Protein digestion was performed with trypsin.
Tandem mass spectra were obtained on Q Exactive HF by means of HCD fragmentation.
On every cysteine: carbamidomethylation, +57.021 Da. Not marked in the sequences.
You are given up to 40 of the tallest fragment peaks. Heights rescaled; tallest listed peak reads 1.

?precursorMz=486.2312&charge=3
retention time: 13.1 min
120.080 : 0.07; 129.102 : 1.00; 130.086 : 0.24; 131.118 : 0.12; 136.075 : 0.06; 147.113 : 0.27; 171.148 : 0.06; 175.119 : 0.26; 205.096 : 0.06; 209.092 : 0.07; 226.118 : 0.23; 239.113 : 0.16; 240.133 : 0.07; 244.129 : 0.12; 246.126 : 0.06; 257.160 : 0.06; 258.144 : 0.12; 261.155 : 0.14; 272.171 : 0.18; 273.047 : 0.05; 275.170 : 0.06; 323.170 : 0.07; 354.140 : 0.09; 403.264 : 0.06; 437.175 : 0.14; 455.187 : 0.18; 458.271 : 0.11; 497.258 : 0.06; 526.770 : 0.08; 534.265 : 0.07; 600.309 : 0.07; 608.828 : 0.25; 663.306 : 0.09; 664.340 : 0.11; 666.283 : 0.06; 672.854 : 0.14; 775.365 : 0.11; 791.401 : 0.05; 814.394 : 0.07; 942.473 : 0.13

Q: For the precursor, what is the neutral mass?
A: Taking the proton mass 1.00728 off the m/z and then multiplying by 3 gives 1455.672 Da.

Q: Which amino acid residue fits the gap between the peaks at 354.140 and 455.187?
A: Taking the difference yields 101.047, in agreement with threonine (T), residue mass 101.048.

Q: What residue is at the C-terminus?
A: K (lysine).

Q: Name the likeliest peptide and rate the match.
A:
  HTDTPNKECINK	99%

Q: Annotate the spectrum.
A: {"129.102": "y1-H2O", "130.086": "y1-NH3", "147.113": "y1", "239.113": "b2", "244.129": "y2-NH3", "261.155": "y2", "354.140": "b3", "437.175": "b4-H2O", "455.187": "b4", "534.265": "y4", "663.306": "y5", "666.283": "b6", "791.401": "y6"}

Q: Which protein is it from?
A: Zinc finger, C3H1-type containing (Zfc3h1, B2RT41), residues 1063 to 1074.

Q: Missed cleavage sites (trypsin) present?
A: The sequence shows 1: after K7.

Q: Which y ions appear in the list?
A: y1, y2, y4, y5 and y6.

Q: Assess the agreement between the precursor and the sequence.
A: The expected m/z is 486.2332, making the error -4.0 ppm.